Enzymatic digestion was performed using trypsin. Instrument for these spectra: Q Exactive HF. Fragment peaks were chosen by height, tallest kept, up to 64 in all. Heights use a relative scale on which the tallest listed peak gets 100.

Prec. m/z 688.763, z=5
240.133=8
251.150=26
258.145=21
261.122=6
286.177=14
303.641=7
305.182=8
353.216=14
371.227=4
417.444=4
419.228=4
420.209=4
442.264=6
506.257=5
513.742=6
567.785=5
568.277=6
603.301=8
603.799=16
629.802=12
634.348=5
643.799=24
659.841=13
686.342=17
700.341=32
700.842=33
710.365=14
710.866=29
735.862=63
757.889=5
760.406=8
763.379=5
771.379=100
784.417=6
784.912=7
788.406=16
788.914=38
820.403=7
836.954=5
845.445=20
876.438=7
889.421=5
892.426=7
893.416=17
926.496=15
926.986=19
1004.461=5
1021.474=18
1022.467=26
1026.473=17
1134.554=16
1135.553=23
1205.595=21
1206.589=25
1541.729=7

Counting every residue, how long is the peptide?
31 residues long.

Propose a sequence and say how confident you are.
HLEFFNTHPYIAAPILGVTLALEEEKSNGTK
Probability correct: 0.99

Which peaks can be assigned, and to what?
| m/z | ion |
|---|---|
| 305.182 | y3 |
| 419.228 | y4 |
| 506.257 | y5 |
| 634.348 | y6 |
| 892.426 | y8 |
| 1021.474 | y9 |
| 1134.554 | y10 |
| 567.785 | y10²⁺ |
| 1205.595 | y11 |
| 603.301 | y11²⁺ |
| 659.841 | y12²⁺ |
| 710.365 | y13²⁺ |
| 788.406 | y15²⁺ |
| 251.150 | b2 |
| 889.421 | b7 |
| 1026.473 | b8 |
| 513.742 | b8²⁺ |
| 643.799 | b10²⁺ |
| 700.341 | b11²⁺ |
| 735.862 | b12²⁺ |
| 1541.729 | b13 |
| 771.379 | b13²⁺ |
| 876.438 | b15²⁺ |
| 1004.461 | y9-NH3 |
| 240.133 | internal AAP |
| 258.145 | internal EK |
| 261.122 | internal PY |
| 286.177 | internal TLA |
| 353.216 | internal IAAP |
| 371.227 | internal LGVT |
| 700.842 | b11²⁺ iso1 |
| 1206.589 | y11 iso1 |

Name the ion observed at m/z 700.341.
m/z 700.341 is labelled b11²⁺, which refers to the first 11 residues (HLEFFNTHPYI), charge 2+.

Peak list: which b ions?
b2, b7, b8, b10, b11, b12, b13 and b15.

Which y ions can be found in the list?
y3, y4, y5, y6, y8, y9, y10, y11, y12, y13 and y15.